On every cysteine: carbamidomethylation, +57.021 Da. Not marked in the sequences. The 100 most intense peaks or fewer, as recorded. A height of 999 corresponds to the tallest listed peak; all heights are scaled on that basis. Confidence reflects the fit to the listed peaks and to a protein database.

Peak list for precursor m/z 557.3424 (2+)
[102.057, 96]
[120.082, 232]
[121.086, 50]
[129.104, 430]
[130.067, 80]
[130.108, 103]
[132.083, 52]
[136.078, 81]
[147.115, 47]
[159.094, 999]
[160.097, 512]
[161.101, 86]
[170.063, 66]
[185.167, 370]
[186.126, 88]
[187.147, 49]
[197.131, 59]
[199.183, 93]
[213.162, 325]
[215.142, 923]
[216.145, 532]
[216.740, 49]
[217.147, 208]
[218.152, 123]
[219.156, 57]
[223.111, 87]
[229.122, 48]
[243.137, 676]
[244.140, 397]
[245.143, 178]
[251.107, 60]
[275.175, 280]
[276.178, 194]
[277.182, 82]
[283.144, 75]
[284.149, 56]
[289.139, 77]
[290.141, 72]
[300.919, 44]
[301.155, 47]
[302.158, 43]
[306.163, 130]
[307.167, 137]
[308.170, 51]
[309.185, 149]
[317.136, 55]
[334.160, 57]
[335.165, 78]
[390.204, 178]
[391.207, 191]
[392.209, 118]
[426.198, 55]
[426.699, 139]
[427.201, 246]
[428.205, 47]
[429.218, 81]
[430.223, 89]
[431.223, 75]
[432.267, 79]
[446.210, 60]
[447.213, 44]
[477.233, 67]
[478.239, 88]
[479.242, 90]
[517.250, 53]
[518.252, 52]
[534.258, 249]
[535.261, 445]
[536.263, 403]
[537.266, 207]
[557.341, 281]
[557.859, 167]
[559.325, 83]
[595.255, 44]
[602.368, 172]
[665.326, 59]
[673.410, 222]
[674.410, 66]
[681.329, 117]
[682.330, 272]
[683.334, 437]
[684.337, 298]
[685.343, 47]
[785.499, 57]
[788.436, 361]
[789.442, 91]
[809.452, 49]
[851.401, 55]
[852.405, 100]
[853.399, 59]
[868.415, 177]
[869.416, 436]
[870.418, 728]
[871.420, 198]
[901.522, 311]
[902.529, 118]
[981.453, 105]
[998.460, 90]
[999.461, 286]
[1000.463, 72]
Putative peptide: VLIDAGIVSAR
Posterior probability: 90%
Next best: n/a
Mods: none; Theoretical neutral mass: 1112.6554 Da; Explained intensity: 13%; Bond coverage: 4 of 10; Source protein: Metalloregulator ArsR/SmtB family transcription factor (RAK27_17555, A0AAW9K791); Residues: 52-62; Taxon: Carnobacterium maltaromaticum; Observed mass: 1112.670 Da; Residues the ladder does not order: V1-L2, G6-R11
Marked peaks:
a2+ 185.167
b2+ 213.162
p++ 557.341
y6+ 602.368
y7+ 673.410
y7+ iso1 674.410
y8+ 788.436
y8+ iso1 789.442
y9+ 901.522
y9+ iso1 902.529

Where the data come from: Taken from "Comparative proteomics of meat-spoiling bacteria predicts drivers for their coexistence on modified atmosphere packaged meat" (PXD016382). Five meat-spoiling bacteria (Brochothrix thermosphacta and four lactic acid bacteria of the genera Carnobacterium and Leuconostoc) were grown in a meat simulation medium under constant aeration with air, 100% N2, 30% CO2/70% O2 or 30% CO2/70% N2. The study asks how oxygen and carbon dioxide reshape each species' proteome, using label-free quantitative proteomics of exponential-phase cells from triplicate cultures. Sample conditions: material: bacterial cells; medium: meat simulation medium; time: exponential growth phase. Proteins were cut into peptides with trypsin. Recorded with HCD fragmentation (instrument: Q Exactive HF-X).